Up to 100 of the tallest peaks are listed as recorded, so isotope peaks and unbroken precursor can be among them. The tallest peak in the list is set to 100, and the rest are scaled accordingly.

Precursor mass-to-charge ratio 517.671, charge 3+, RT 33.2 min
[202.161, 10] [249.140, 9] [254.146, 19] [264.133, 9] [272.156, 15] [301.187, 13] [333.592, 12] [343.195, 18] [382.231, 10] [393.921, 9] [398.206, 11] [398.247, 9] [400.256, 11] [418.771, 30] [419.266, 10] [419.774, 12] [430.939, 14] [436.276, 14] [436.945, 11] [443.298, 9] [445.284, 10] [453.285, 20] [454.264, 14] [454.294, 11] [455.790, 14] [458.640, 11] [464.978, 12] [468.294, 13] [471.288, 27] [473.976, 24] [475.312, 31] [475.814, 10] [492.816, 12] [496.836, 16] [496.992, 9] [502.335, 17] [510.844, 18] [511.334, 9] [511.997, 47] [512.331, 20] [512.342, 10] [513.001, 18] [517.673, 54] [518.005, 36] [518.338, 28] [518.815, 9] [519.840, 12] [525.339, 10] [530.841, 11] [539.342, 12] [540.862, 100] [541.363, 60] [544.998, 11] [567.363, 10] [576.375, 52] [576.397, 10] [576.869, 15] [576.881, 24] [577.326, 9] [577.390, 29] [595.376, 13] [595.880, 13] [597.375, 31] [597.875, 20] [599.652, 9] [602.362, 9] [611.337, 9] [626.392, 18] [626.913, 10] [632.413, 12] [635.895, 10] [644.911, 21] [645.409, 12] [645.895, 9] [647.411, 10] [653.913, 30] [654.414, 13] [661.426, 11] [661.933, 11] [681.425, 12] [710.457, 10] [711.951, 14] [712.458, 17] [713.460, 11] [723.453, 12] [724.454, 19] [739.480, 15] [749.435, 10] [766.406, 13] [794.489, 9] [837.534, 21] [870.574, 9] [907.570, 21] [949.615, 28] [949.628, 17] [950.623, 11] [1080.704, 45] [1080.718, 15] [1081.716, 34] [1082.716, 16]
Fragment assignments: b3 = 301.187; int TAVA = 343.195; b4 = 400.256; a5 = 443.298; b5-H2O = 453.285; b5-NH3 = 454.264; b5 = 471.288; precursor-NH3 3+ = 511.997; precursor-NH3 3+ M+1 = 512.331; precursor 3+ = 517.673; precursor 3+ M+1 = 518.005; precursor 3+ M+2 = 518.338; y9 2+ = 540.862; y9 2+ M+1 = 541.363; y10-H2O 2+ = 567.363; y10 2+ = 576.375; y10 2+ M+1 = 576.881; b11 2+ = 597.375; b11 2+ M+1 = 597.875; b12-H2O 2+ = 644.911; b12-H2O 2+ M+1 = 645.409; b12 2+ = 653.913; b12 2+ M+1 = 654.414; y12 2+ = 661.426; y12 2+ M+1 = 661.933; b7 = 681.425; b13 2+ = 710.457; y13 2+ = 711.951; y13 2+ M+1 = 712.458; int PIERVK = 723.453; y7 = 870.574; y9 = 1080.718
Candidate: KTAVAPIERVKLLL
Assignment confidence: 0.99
Elemental formula: C72H131N19O18
Theoretical neutral mass: 1549.9919 Da
Cleavages seen: 9 of 13
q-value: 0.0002
Order not fixed by the main ion series: P6-I7, E8-K11

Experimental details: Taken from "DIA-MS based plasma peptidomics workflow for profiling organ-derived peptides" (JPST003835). Derived from Mus musculus. Recorded for this sample: material: cerebellum; extract: endogenous peptide extract. Enzyme field: none; sample not digested. Which instrument? timsTOF HT.